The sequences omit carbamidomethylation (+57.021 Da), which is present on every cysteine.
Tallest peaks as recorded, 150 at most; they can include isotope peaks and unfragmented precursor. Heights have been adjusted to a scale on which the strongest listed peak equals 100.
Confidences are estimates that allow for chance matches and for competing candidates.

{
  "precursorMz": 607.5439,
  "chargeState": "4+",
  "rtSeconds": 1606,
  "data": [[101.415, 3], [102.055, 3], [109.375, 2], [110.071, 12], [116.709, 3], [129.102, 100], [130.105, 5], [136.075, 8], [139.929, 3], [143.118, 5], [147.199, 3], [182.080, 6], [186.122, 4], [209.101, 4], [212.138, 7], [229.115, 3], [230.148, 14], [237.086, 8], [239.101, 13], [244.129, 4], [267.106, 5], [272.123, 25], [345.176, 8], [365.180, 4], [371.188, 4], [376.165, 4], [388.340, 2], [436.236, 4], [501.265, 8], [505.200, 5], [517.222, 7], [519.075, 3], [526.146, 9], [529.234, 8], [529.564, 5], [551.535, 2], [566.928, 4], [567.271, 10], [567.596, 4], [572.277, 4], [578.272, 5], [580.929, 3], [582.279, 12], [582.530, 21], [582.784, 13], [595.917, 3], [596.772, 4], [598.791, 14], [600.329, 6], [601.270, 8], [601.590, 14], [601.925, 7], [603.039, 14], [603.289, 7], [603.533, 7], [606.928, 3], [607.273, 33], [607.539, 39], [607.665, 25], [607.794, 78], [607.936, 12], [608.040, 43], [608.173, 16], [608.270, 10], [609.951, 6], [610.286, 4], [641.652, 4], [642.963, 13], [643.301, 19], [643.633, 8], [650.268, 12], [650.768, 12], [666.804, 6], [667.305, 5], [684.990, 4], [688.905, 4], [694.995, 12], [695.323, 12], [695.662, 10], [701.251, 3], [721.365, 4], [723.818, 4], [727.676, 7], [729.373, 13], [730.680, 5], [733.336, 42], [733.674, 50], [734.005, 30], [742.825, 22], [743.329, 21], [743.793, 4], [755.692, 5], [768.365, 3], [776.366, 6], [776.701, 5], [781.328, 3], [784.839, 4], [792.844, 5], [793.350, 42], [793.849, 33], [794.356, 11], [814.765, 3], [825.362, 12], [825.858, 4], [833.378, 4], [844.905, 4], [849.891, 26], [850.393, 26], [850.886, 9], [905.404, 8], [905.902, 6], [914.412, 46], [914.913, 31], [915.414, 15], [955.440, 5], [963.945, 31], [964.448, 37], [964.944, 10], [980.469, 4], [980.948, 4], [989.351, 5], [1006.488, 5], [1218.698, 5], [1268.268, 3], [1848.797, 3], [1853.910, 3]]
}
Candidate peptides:
1) TKDGVVEITGKHEERQDEHGY	secure
PTMs: none | Elemental formula: C102H159N31O38 | Calculated mass: 2426.1462 Da | Precursor error: +0.1 ppm | Intensity explained: 65% | Bonds covered: 14 of 20 | Source protein: Heat shock protein beta-1 (HSPB1, P04792) | Organism: Homo sapiens | Neutral mass: 2426.146 Da | Residues whose order the peaks leave open: G4-V5, G10-K11, H12-E13, E14-D17
Matched peaks: y(1) (182.080); y(2) (239.101); y(3) (376.165); y(4) (505.200); y(8) 2+ (517.222); y(10) 2+ (650.268); y(12) 2+ (742.825); y(13) 2+ (793.350); y(13) 3+ (529.234); y(14) 2+ (849.891); y(14) 3+ (566.928); y(15) 2+ (914.412); y(16) 2+ (963.945); y(16) 3+ (642.963); y(18) 3+ (694.995); y(19) 3+ (733.336); y(20) 4+ (582.279); b(2) (230.148); b(3) (345.176); b(5) (501.265); b(6) (600.329); b(7) (729.373); b(17) 3+ (641.652); y(13)-NH3 2+ (784.839); y(15)-H2O 2+ (905.404); y(16)-NH3 2+ (955.440); b(2)-H2O (212.138); precursor-H2O 4+ (603.039); precursor-NH3 4+ (603.289); precursor 4+ (607.539); internal GK (186.122); internal KD (244.129); internal HE (267.106); internal DGV (272.123); internal DGVV (371.188); imm(E) (102.055); imm(H) (110.071); imm(Y) (136.075); y(13) 3+ 13C (529.564); y(20) 4+ 13C (582.530); y(20) 4+ 13C2 (582.784); precursor 4+ 13C (607.794); precursor 4+ 13C2 (608.040); y(16) 3+ 13C (643.301); y(16) 3+ 13C2 (643.633); y(10) 2+ 13C (650.768); y(19) 3+ 13C (733.674); y(19) 3+ 13C2 (734.005); y(12) 2+ 13C (743.329); y(13) 2+ 13C (793.849); y(13) 2+ 13C2 (794.356); y(14) 2+ 13C (850.393); y(15)-H2O 2+ 13C (905.902); y(15) 2+ 13C (914.913); y(15) 2+ 13C2 (915.414); y(16) 2+ 13C (964.448); y(16) 2+ 13C2 (964.944)

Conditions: Organism of origin: Homo sapiens. MS2 fragmentation method: HCD.